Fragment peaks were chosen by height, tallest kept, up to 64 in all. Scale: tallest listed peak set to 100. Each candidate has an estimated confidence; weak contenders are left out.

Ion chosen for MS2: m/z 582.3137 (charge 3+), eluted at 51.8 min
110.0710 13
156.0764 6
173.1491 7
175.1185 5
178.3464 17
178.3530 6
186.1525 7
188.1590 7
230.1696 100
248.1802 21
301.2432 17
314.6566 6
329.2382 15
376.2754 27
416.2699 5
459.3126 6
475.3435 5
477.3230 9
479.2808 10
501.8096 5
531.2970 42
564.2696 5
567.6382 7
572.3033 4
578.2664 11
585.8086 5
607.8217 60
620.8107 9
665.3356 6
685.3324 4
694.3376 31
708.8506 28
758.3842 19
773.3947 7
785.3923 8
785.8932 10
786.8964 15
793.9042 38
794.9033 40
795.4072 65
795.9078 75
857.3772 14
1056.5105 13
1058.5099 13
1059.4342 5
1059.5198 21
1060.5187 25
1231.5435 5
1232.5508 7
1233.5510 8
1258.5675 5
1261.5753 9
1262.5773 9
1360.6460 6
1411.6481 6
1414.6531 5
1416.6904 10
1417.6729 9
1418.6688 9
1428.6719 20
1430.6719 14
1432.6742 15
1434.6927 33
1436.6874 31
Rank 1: none found

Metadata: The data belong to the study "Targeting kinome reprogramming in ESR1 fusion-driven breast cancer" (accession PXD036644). The study's record names Homo sapiens and Mus musculus. Recorded for this sample: material: patient-derived xenograft tumor; clinical group: ER-positive breast cancer; fraction: 04. Protease for the digest: trypsin. Instrument and fragmentation method: LTQ Orbitrap, HCD.